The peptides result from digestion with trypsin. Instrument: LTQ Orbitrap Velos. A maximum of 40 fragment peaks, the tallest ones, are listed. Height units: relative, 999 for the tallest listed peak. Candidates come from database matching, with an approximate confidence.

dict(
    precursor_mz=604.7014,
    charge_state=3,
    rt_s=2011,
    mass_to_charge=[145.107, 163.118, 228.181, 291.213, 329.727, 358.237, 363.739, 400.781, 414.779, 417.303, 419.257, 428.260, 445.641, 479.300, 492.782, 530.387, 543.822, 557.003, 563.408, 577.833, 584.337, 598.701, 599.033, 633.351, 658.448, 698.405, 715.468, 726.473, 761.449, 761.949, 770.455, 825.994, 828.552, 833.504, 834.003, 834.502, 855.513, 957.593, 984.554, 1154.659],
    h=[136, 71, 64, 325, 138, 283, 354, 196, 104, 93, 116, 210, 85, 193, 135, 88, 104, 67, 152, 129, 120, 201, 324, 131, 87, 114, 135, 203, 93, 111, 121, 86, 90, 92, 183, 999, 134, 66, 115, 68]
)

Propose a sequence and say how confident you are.
[iTRAQ4plex]-K[iTRAQ4plex]IQGIEEYK[iTRAQ4plex]K[iTRAQ4plex]
Confidence: good, 90%

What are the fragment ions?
{"cleaved tag": 145.11, "y1": 291.21, "b3²⁺": 329.73, "b4²⁺": 358.24, "y3²⁺": 363.74, "b5²⁺": 414.78, "b1": 417.30, "y4-H2O²⁺": 419.26, "y4²⁺": 428.26, "b6²⁺": 479.30, "y5²⁺": 492.78, "b2": 530.39, "b7²⁺": 543.82, "y2": 563.41, "y7²⁺": 577.83, "p-H2O³⁺": 598.70, "p-NH3³⁺": 599.03, "y8-NH3²⁺": 633.35, "b3": 658.45, "y9²⁺": 698.41, "b4": 715.47, "y3": 726.47, "b9²⁺": 761.45, "b9²⁺ 13C": 761.95, "b5": 828.55, "y4": 855.51, "b6": 957.59, "y5": 984.55, "y7": 1154.66}